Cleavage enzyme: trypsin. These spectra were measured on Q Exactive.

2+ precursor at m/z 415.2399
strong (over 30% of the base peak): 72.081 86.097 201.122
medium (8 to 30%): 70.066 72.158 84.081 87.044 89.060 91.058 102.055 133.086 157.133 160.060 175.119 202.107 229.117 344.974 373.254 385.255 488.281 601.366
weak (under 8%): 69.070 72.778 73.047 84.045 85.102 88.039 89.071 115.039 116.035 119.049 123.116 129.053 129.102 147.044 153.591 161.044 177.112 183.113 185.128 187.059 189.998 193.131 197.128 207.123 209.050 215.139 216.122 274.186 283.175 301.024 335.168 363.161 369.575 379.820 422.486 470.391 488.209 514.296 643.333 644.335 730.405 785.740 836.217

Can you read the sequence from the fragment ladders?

A precursor at m/z 415.2399 with charge 2+ means a neutral mass of 828.465 Da.

Reading the y ions from the C-terminus, with water plus a proton (19.018) as the start:
y1 175.119: +156.101 = R
y2 274.186: +99.067 = V
y3 373.254: +99.068 = V
y4 488.281: +115.027 = D
y5 601.366: +113.085 = L/I
y6 730.405: +129.039 = E
Step from the last y ion to MH+: 99.07 = V

VEIDVVR matches; calculated mass 828.471 Da. The steps do not tell L from I, so the letters chosen there are not shown by the ladders.

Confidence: confident, 99%
Peak assignments:
  72.081 imm V
  86.097 imm L/I
  201.122 a_2
  601.366 y_5
  175.119 y_1
  229.117 b_2
  102.055 imm E
  373.254 y_3
  488.281 y_4
  730.405 y_6
  84.045 imm E-H2O
  274.186 y_2
  88.039 imm D